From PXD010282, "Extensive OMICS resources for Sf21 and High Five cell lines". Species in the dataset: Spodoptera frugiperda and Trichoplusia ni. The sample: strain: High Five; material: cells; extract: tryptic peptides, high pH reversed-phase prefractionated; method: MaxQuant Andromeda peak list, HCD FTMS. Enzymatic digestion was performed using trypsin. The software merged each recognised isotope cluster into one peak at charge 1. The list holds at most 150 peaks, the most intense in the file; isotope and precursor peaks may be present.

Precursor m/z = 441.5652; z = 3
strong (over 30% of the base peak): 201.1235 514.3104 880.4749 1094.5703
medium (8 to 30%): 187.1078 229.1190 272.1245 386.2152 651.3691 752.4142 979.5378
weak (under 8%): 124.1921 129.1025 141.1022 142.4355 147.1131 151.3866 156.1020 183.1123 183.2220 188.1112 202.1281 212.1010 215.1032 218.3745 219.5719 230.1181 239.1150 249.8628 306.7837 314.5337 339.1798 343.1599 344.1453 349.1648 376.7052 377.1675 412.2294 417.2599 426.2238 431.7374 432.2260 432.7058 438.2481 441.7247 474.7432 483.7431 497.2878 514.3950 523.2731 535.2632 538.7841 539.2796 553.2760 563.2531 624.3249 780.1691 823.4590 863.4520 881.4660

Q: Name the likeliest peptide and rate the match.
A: DIDVGATHPNRK, probability 99%

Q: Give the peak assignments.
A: 129.1025 (y1-H2O), 147.1131 (y1), 187.1078 (int DV-CO), 188.1112 (int DV-CO isotope), 201.1235 (a2), 202.1281 (a2 isotope), 212.1010 (int PN), 215.1032 (int DV), 229.1190 (b2), 239.1150 (int TH), 272.1245 (int DVG), 343.1599 (int DVGA), 344.1453 (b3), 349.1648 (int HPN), 376.7052 (y6²⁺), 412.2294 (y7²⁺), 417.2599 (y3), 431.7374 (y8-H2O²⁺), 432.2260 (y8-NH3²⁺), 497.2878 (y4-NH3), 514.3104 (y4), 538.7841 (y10-H2O²⁺), 539.2796 (y10-NH3²⁺), 651.3691 (y5), 752.4142 (y6), 823.4590 (y7), 863.4520 (y8-NH3), 880.4749 (y8), 979.5378 (y9), 1094.5703 (y10)

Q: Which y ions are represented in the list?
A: y1, y3, y4, y5, y6, y7, y8, y9 and y10.

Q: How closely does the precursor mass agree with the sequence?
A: Using the theoretical m/z of 441.5652, one obtains an error of -0.1 ppm.